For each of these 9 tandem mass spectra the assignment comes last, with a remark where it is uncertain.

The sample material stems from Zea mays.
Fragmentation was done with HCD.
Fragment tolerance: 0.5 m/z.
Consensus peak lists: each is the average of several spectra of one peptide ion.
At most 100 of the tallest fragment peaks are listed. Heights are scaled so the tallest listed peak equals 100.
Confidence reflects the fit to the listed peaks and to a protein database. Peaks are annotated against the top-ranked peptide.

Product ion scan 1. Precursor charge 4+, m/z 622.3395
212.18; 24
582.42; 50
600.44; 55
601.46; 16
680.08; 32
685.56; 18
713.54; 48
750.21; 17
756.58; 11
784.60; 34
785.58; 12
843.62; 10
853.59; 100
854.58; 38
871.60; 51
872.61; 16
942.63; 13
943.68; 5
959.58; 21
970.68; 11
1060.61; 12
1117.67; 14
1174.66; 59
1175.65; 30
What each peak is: 959.58 y_9; 1060.61 y_10; 1117.67 y_11; 1174.66 y_12; 680.08 y_14²⁺; 713.54 b_7; 784.60 b_8; 871.60 b_9; 970.68 b_10; 750.21 y_16-H2O²⁺; 582.42 b_6-H2O; 853.59 b_9-H2O; 756.58 a_8; 600.44 b_6 or b_13²⁺; 685.56 b_15²⁺ or a_7; 843.62 a_9 or y_18-NH3²⁺; 942.63 a_10 or y_9-NH3; 785.58 b_8 isotope; 854.58 b_9-H2O isotope; 872.61 b_9 isotope; 1175.65 y_12 isotope
Peptide matches:
#1 RGSIVSLASVASAIGGTGPHVYTASK | very likely
Calculated monoisotopic mass: 2485.3289 Da | Share of listed intensity explained: 94%

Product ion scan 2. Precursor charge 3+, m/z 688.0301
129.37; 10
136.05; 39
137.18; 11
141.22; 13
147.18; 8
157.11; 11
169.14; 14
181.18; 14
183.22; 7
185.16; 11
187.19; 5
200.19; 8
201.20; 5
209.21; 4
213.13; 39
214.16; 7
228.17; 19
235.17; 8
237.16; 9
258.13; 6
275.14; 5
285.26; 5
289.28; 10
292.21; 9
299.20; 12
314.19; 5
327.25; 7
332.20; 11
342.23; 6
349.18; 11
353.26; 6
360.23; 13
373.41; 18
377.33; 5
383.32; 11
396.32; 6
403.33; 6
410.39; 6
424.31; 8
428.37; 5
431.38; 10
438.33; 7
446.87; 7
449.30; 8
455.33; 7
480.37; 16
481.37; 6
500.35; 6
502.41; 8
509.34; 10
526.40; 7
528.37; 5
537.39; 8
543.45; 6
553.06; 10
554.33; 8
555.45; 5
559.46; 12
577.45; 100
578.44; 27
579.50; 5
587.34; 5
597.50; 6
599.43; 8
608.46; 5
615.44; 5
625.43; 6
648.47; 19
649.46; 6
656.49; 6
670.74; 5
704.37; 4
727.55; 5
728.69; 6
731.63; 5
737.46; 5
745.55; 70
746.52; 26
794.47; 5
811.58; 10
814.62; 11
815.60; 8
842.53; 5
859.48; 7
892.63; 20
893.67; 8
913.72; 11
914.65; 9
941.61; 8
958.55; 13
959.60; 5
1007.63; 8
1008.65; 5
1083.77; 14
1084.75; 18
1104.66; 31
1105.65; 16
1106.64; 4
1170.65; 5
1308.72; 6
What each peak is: 147.18 y_1; 383.32 y_3; 480.37 y_4; 577.45 y_5; 289.28 y_5²⁺; 648.47 y_6; 745.55 y_7; 373.41 y_7²⁺; 892.63 y_8; 446.87 y_8²⁺; 1007.63 y_9; 1104.66 y_10; 553.06 y_10²⁺; 1308.72 y_12; 157.11 b_2; 228.17 b_3; 327.25 b_4; 554.33 b_6; 625.43 b_7; 528.37 b_11²⁺; 1170.65 b_12; 559.46 y_5-H2O; 727.55 y_7-H2O; 424.31 b_5-NH3; 537.39 b_6-NH3; 608.46 b_7-NH3; 737.46 b_8-NH3; 794.47 b_9-NH3; 200.19 a_3; 526.40 a_6; 811.58 b_9 or y_15²⁺; 958.55 b_10 or b_19²⁺; 481.37 y_4 isotope; 578.44 y_5 isotope; 649.46 y_6 isotope; 746.52 y_7 isotope; 893.67 y_8 isotope; 1008.65 y_9 isotope; 1105.65 y_10 isotope
Peptide matches:
#1 VGAVNLAEGFPDFPAPPHVK | near certain
Calculated monoisotopic mass: 2061.0684 Da | Share of listed intensity explained: 52%

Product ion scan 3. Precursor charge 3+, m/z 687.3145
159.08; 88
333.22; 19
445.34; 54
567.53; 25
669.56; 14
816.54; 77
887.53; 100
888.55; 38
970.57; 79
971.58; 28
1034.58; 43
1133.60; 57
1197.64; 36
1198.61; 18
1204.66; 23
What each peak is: 445.34 y_5; 816.54 y_8; 887.53 y_9; 1034.58 y_10; 1197.64 y_11; 159.08 b_2; 888.55 y_9 isotope; 1198.61 y_11 isotope
Peptide matches:
#1 SADLGSFNAYM[+15.9949]ASFHAAGAR | very likely
Calculated monoisotopic mass: 2058.9218 Da | Share of listed intensity explained: 65%

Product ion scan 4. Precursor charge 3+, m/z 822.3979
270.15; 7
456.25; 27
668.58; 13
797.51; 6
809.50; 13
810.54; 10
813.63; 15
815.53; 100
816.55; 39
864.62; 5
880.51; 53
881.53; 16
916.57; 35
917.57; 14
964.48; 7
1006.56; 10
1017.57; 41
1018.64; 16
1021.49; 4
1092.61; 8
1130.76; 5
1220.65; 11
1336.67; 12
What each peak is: 815.53 y_8; 916.57 y_9; 1017.57 y_10; 1130.76 y_11; 809.50 b_7; 880.51 b_8; 1092.61 b_10; 1220.65 b_12; 668.58 b_13²⁺; 797.51 y_8-H2O; 816.55 y_8 isotope; 881.53 b_8 isotope; 917.57 y_9 isotope; 1018.64 y_10 isotope
Peptide matches:
#1 TEVVEHNAPDGADLTTPSNGEALK | very likely
Calculated monoisotopic mass: 2464.1718 Da | Share of listed intensity explained: 79%

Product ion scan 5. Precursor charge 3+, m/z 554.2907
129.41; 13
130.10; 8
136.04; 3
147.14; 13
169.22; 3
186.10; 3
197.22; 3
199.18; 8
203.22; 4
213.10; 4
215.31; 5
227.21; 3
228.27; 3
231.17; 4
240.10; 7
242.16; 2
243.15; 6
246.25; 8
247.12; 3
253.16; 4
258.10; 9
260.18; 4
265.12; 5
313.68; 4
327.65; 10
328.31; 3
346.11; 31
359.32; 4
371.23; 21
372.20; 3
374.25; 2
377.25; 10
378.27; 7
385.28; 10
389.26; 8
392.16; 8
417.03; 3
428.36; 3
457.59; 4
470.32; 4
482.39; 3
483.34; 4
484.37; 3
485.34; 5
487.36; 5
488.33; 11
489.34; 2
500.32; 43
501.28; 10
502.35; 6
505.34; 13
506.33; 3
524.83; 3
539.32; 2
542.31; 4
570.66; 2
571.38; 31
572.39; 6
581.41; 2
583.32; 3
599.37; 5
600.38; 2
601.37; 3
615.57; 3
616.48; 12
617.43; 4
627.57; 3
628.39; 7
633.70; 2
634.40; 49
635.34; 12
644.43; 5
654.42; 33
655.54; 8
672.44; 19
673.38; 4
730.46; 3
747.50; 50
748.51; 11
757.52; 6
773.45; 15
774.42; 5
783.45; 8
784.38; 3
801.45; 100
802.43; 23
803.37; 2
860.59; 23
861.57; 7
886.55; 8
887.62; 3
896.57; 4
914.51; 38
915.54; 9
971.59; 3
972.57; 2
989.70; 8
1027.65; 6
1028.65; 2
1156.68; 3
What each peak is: 147.14 y_1; 246.25 y_2; 377.25 y_3; 505.34 y_4; 634.40 y_5; 747.50 y_6; 860.59 y_7; 989.70 y_8; 581.41 y_10²⁺; 385.28 b_3; 500.32 b_4; 571.38 b_5; 672.44 b_6; 801.45 b_7; 914.51 b_8; 1027.65 b_9; 1156.68 b_10; 130.10 y_1-NH3; 359.32 y_3-H2O; 488.33 y_4-NH3; 616.48 y_5-H2O; 730.46 y_6-NH3; 654.42 b_6-H2O; 783.45 b_7-H2O; 392.16 b_7-H2O²⁺; 896.57 b_8-H2O; 886.55 a_8; 489.34 y_4-NH3 isotope; 501.28 b_4 isotope; 506.33 y_4 isotope; 635.34 y_5 isotope; 655.54 b_6-H2O isotope; 673.38 b_6 isotope; 748.51 y_6 isotope; 802.43 b_7 isotope; 861.57 y_7 isotope; 915.54 b_8 isotope; 1028.65 b_9 isotope
Peptide matches:
#1 RIDDATELIEQMVK | near certain
Calculated monoisotopic mass: 1659.8502 Da | Share of listed intensity explained: 66%

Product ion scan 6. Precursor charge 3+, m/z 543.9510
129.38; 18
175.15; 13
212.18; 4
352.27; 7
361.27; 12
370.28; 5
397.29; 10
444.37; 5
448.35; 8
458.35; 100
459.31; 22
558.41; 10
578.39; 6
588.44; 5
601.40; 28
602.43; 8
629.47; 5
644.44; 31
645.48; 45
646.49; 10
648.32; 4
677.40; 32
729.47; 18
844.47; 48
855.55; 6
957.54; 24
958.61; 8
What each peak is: 601.40 y_5; 729.47 y_6; 844.47 y_7; 957.54 y_8; 645.48 a_5; 129.38 a_1 or y_1-H2O; 602.43 y_5 isotope; 958.61 y_8 isotope
Peptide matches:
#1 RQQFLIDQGYSFK | very likely
Calculated monoisotopic mass: 1628.8311 Da | Share of listed intensity explained: 40%

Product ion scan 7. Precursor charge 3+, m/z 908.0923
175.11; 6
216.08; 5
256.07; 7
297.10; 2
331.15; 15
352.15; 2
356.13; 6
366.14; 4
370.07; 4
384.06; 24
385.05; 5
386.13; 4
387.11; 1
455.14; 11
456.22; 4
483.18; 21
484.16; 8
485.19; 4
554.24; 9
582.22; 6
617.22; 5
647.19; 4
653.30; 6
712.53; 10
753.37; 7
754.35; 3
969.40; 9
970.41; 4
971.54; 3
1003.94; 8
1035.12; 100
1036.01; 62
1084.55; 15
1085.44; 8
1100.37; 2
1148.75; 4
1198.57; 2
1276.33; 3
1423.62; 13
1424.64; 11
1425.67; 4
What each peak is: 175.11 y_1; 331.15 y_3; 753.37 y_7; 969.40 y_9; 1084.55 y_10; 1423.62 y_13; 712.53 y_13²⁺; 1035.12 y_19²⁺; 483.18 b_6; 554.24 b_7; 653.30 b_8; 256.07 y_2-H2O; 455.14 a_6; 484.16 b_6 isotope; 970.41 y_9 isotope; 1085.44 y_10 isotope; 1424.64 y_13 isotope
Peptide matches:
#1 VAPASGAVPGSQ[+0.9840]M[+15.9949]EPEIDSEHGLDGVR | very likely
Calculated monoisotopic mass: 2721.2552 Da | Share of listed intensity explained: 60%

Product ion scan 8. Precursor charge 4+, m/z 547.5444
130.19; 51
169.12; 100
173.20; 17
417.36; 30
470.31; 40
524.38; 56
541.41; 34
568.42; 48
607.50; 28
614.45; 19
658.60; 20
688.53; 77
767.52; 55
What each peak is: 767.52 y_7; 658.60 y_19³⁺; 688.53 y_13-H2O²⁺
Peptide matches:
#1 VDAIIANPPAYGHTHVAEALK | toss-up

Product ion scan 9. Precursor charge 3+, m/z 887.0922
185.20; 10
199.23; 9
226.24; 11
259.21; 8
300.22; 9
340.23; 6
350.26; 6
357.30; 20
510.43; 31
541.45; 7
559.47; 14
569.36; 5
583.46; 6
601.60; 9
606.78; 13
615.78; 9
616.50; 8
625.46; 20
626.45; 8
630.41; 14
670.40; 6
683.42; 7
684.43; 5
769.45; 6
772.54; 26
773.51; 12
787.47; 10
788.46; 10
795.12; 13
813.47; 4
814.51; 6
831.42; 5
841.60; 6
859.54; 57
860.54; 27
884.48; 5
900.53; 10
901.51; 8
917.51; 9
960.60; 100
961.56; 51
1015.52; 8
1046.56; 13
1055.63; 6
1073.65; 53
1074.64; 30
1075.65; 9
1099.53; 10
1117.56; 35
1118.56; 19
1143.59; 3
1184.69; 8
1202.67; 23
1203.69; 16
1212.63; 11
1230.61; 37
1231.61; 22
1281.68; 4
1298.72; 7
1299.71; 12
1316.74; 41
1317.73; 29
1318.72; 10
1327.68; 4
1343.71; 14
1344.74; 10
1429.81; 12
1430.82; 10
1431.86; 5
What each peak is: 510.43 y_4; 625.46 y_5; 772.54 y_6; 859.54 y_7; 960.60 y_8; 1073.65 y_9; 1202.67 y_10; 1316.74 y_11; 1429.81 y_12; 1015.52 y_18²⁺; 630.41 b_6; 788.46 b_8; 917.51 b_9; 1046.56 b_10; 1117.56 b_11; 559.47 b_11²⁺; 1230.61 b_12; 615.78 b_12²⁺; 1343.71 b_13; 1055.63 y_9-H2O; 1184.69 y_10-H2O; 1298.72 y_11-H2O; 1299.71 y_11-NH3; 199.23 b_2-NH3; 670.40 b_7-NH3; 1099.53 b_11-H2O; 1212.63 b_12-H2O; 606.78 b_12-H2O²⁺; 626.45 y_5 isotope; 773.51 y_6 isotope; 860.54 y_7 isotope; 961.56 y_8 isotope; 1074.64 y_9 isotope; 1118.56 b_11 isotope; 1203.69 y_10 isotope; 1231.61 b_12 isotope; 1317.73 y_11 isotope; 1344.74 b_13 isotope; 1430.82 y_12 isotope
Peptide matches:
#1 SKDPSDGTEEALLNELTSFDSYLK | near certain
Calculated monoisotopic mass: 2658.2548 Da | Share of listed intensity explained: 79%